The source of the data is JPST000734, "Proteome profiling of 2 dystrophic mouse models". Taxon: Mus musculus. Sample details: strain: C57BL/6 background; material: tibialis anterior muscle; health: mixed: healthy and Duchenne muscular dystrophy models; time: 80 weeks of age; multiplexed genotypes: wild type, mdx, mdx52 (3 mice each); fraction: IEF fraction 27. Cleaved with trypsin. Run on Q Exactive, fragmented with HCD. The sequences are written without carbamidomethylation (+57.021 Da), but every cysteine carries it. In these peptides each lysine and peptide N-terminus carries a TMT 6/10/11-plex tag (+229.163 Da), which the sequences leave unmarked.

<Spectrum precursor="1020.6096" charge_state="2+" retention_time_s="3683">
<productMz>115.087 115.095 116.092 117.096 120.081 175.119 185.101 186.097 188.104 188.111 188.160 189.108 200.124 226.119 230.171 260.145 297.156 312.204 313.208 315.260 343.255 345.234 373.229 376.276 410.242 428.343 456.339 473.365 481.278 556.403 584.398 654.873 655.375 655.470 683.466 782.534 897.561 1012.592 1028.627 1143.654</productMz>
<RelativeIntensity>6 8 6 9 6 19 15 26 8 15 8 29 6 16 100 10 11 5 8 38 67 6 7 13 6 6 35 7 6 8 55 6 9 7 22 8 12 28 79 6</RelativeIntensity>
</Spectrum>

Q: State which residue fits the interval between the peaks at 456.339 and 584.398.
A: The spacing of 128.059 matches glutamine (Q), whose residue mass is 128.059.

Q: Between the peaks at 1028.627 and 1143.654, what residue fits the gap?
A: Here the gap is 115.027, a match for aspartate (D) with its residue mass of 115.027.

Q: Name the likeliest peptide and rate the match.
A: LLQVVDDPQALAIFLR (prob. 0.99)

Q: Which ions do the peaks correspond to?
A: 120.081 imm F, 175.119 y1+, 226.119 PQ internal, 230.171 tag ion, 297.156 PQA internal, 315.260 a1+, 343.255 b1+, 410.242 PQAL internal, 428.343 a2+, 456.339 b2+, 481.278 PQALA internal, 556.403 a3+, 584.398 b3+, 655.470 a4+, 683.466 b4+, 782.534 b5+, 897.561 b6+, 1012.592 b7+, 1028.627 y9+, 1143.654 y10+